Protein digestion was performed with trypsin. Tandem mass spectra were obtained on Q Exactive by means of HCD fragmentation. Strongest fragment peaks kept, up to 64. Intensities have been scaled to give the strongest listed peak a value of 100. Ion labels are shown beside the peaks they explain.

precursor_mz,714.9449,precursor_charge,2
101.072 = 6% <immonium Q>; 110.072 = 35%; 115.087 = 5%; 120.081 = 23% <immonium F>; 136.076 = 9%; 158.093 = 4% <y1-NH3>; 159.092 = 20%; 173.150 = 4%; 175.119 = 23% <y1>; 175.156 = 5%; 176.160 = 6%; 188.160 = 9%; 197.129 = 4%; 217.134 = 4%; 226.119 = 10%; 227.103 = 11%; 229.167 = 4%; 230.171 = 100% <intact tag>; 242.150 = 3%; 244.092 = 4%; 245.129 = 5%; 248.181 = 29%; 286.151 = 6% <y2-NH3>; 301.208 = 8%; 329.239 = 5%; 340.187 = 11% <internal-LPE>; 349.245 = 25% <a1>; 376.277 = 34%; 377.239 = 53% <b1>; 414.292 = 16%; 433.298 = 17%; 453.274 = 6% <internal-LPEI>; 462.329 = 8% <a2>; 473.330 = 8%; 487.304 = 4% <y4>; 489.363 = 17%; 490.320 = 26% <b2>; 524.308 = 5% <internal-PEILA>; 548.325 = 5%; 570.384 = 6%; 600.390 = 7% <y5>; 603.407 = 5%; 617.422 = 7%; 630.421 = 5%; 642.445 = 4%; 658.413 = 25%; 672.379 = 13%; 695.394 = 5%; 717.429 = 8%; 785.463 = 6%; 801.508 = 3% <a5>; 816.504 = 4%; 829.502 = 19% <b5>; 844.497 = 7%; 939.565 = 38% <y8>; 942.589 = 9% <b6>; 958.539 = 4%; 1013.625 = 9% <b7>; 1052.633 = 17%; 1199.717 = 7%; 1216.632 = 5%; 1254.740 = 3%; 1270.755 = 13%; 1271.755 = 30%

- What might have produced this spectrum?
  #1 [+229.1629]-FLPEILALQR - 99%
Probable second peptide in the scan: [+229.1629]-ALPFWNEEIVPQIK[+229.1629], charge 3, m/z 714.75; its peaks: y1 (376.277); b2 (414.292); y2 (489.363); y3 (617.422); b4 (658.413); b5 (844.497); b6 (958.539)